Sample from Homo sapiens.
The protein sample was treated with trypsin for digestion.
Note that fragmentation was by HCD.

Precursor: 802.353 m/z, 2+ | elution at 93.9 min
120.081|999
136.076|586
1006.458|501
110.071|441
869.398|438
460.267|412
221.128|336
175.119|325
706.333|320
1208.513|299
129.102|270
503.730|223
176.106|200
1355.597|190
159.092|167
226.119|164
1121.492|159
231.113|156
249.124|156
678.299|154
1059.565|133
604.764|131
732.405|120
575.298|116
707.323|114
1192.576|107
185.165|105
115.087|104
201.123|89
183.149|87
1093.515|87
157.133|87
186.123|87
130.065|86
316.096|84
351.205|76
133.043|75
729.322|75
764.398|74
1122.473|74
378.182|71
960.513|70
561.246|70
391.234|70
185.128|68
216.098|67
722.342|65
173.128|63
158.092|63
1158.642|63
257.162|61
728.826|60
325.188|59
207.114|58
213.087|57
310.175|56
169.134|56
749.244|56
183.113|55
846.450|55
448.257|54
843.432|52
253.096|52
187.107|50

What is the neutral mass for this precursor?
1602.691 Da [(m/z − 1.00728) × 2].

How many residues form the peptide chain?
The peptide has 12 residues.

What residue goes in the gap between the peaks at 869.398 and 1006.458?
For a gap of 137.060, the match is histidine (H), with residue mass 137.059.

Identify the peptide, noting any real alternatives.
FTFSDHYMDWVR 99%

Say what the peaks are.
  175.12 y1
  460.27 y3
  575.30 y4
  706.33 y5
  869.40 y6
  1006.46 y7
  503.73 y7++
  1121.49 y8
  561.25 y8++
  1208.51 y9
  604.76 y9++
  1355.60 y10
  678.30 y10++
  728.83 y11++
  249.12 b2
  158.09 y1-NH3
  257.16 y2-NH3
  231.11 b2-H2O
  378.18 b3-H2O
  221.13 a2
  253.10 DH internal
  110.07 Imm-H
  120.08 Imm-F
  136.08 Imm-Y
  159.09 Imm-W
  729.32 y11++ M+1

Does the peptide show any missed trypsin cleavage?
No, none.